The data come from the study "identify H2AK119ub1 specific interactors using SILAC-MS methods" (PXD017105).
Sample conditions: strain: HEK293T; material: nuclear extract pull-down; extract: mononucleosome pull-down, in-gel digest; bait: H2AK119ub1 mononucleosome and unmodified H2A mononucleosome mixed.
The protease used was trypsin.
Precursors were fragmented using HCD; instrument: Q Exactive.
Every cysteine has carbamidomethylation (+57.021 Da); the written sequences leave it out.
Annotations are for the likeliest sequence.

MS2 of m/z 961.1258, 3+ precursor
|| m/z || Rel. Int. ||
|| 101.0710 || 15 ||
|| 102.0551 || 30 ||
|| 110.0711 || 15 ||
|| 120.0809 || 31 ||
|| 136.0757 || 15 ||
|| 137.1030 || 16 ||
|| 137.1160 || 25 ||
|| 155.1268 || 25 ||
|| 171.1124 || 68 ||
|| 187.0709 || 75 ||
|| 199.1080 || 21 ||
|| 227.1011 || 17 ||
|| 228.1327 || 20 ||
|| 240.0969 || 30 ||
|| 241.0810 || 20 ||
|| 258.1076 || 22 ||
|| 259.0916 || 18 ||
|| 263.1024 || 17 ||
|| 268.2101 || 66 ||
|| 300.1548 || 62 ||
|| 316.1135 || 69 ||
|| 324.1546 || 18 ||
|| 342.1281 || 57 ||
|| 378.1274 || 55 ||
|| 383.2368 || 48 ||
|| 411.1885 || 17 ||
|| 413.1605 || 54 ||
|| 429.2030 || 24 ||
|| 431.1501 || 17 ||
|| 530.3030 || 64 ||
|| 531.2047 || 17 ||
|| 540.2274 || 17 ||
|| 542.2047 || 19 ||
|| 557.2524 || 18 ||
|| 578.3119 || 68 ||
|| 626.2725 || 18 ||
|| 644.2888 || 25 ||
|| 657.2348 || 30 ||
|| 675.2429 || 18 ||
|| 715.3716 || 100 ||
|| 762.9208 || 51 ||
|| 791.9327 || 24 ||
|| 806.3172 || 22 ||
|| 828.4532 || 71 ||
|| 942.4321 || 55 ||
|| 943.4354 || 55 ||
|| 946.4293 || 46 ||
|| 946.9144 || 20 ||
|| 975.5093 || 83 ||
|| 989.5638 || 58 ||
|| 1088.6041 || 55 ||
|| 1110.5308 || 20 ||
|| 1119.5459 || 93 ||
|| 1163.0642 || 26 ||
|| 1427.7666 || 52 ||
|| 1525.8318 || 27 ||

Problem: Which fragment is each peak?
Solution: 155.1268 is y1 +K(+8.01) | 578.3119 is y6 | 715.3716 is y7 +H | 828.4532 is y8 +I | 1088.6041 is y10 +LF | 762.9208 is y14^2 | 1119.5459 is y21^2 | 1163.0642 is y22^2 +S | 171.1124 is b2 +IG | 300.1548 is b3 +E | 557.2524 is b5 +EQ | 644.2888 is b6 +S | 137.1160 is y1-H2O | 1110.5308 is y21-H2O^2 | 411.1885 is b4-H2O | 540.2274 is b5-NH3 | 626.2725 is b6-H2O | 187.0709 is int. GE | 199.1080 is int. PE-CO | 227.1011 is int. PE | 240.0969 is int. EQ-H2O | 241.0810 is int. EE-H2O | 258.1076 is int. EQ | 259.0916 is int. EE | 316.1135 is int. GEE | 324.1546 is int. PPE | 342.1281 is int. PED | 542.2047 is int. PEDAE | 657.2348 is int. PEDAED | 101.0710 is immonium Q | 102.0551 is immonium E | 110.0711 is immonium H | 120.0809 is immonium F

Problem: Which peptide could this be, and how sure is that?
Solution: {"IGEEQSPEDAEDGPPELLFIHGGHTAK(+8.01)": "confident"}

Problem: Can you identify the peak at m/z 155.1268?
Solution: Assignment for m/z 155.1268: y1, i.e. the last residue (K), charge 1+.

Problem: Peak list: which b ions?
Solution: b2, b3, b5 and b6.